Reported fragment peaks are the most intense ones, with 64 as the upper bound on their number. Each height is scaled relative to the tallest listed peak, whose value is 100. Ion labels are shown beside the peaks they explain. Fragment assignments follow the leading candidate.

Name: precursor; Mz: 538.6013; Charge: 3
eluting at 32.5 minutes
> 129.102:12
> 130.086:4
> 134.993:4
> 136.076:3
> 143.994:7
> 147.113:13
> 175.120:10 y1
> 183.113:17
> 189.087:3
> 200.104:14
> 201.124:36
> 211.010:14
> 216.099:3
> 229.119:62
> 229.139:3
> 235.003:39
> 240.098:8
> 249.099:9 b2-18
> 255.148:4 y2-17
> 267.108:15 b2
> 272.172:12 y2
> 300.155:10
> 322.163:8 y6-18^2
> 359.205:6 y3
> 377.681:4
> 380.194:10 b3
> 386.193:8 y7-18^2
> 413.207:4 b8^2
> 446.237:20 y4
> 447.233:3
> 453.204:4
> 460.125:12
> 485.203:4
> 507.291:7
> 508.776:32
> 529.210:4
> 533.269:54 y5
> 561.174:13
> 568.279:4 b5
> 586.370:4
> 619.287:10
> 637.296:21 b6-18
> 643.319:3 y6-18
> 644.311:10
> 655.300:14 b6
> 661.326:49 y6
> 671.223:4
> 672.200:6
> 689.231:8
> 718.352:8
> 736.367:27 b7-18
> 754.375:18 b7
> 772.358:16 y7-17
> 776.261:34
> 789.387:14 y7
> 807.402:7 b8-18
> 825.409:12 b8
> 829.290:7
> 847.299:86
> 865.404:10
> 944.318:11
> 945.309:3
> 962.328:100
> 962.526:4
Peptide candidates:
* EHITSSVAQQSSSPR, almost certain, 99%
Modified residues: none | Formula: C65H108N22O26 | Precursor error: +1.0 ppm | Cleavages seen: 12 of 14 | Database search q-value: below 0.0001 | Protein's organism: Mus musculus | Order not fixed by the main ion series: E1-H2, T4-S5

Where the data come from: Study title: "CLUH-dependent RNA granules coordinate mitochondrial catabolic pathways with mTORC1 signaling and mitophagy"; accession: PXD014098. The sample was obtained from Mus musculus. The sample: material: primary hepatocytes; genotype: liver-specific Cluh knockout. enzyme=trypsin. Fragmentation was carried out by HCD, with Q Exactive as the instrument.